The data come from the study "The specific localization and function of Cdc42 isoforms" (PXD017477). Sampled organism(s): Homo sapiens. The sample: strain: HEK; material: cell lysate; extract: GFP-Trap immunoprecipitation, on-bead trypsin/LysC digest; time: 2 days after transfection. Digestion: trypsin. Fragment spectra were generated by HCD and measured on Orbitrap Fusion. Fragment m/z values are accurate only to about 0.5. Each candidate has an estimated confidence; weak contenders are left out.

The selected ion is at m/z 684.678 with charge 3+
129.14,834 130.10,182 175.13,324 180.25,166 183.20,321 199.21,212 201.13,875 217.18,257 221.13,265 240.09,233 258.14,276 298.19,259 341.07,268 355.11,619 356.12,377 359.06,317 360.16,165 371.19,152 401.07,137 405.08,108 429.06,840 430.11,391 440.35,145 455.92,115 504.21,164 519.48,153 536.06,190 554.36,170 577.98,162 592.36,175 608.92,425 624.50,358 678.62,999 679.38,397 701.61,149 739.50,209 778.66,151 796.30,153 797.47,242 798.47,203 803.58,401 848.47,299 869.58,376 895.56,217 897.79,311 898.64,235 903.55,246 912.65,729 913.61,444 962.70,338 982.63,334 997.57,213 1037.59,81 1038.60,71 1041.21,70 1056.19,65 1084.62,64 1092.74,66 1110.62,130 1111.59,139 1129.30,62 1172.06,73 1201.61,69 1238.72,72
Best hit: KEVSMDDHKLSLDELHR 0.80; else EVSMDDHKLSLDELHRK 0.15
Ions assigned, taking the likeliest candidate: 175.13 is y1+, 240.09 is b2-H2O+, 258.14 is b2+, 371.19 is y9+++, 536.06 is b9++, 554.36 is y4+, 592.36 is b10++, 624.50 is y10++, 678.62 is prec-H2O+++, 739.50 is y12++, 848.47 is y14++, 869.58 is y7+, 897.79 is y15++, 962.70 is y16++, 982.63 is y8+, 1092.74 is y9-H2O+, 1110.62 is y9+